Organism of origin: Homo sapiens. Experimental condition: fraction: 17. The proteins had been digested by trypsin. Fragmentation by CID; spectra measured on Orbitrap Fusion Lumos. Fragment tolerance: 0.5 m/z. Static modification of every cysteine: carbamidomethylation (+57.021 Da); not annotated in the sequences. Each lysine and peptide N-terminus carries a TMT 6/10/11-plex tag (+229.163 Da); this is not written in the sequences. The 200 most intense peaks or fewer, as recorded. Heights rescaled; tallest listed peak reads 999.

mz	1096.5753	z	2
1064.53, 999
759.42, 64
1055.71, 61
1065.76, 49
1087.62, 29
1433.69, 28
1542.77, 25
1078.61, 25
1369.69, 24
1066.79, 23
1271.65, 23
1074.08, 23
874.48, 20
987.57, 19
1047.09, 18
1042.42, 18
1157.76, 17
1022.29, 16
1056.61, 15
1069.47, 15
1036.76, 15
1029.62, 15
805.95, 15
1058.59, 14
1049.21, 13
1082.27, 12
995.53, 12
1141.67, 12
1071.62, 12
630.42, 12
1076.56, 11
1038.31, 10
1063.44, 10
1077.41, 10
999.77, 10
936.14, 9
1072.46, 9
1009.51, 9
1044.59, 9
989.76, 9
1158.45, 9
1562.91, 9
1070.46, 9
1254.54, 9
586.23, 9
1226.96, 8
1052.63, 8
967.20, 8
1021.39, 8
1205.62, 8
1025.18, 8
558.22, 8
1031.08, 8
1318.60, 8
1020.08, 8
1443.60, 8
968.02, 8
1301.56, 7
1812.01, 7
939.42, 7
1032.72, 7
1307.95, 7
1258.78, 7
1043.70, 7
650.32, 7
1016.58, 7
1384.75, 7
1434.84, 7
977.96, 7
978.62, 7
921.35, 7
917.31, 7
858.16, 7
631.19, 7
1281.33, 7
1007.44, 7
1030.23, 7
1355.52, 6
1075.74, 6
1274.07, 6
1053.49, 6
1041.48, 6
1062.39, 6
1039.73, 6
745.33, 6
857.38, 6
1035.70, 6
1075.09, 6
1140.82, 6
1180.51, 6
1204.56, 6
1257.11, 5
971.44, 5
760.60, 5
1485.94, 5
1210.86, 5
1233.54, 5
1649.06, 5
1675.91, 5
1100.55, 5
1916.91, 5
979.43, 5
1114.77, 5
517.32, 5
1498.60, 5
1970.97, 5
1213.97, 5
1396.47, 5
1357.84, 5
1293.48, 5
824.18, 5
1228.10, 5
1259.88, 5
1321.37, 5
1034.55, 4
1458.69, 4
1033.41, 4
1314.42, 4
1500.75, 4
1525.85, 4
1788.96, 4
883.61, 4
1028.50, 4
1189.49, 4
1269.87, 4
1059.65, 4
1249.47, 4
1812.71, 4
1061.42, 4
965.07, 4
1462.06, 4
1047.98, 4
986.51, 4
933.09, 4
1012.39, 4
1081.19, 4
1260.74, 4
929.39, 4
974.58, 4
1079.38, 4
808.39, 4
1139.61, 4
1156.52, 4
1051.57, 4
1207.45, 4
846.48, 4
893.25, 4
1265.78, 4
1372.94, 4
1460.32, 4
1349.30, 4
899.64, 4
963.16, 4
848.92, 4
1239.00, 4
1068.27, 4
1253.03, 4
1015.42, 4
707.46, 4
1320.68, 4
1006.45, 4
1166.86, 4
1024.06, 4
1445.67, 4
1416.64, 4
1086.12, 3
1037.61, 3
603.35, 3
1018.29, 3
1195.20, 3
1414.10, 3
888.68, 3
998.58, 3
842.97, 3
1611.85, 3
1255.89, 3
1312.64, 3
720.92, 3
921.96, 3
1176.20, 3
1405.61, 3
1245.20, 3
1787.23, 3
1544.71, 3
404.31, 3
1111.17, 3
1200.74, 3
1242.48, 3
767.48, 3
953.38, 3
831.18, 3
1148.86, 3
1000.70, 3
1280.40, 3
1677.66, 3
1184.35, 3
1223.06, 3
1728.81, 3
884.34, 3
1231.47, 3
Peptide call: SM[+15.9949]GEGTINGLLDELLQTR
ID confidence: good, 90%
Alternatives: nothing close
Elemental formula: C89[13C]4H159N24[15N]O33S
Precursor mass error: +0.1 ppm
Explained intensity: 47%
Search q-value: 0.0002
Residues the ladder does not order: S1-E4, G5-I7, N8-D12, E13-R18
Labelled peaks: 1064.53: a9+, 759.42: y6+, 1087.62: prec-H2O++, 1433.69: b12+, 1542.77: y14+, 1271.65: y11+, 1434.84: b12+ isotope, 760.60: y6+ isotope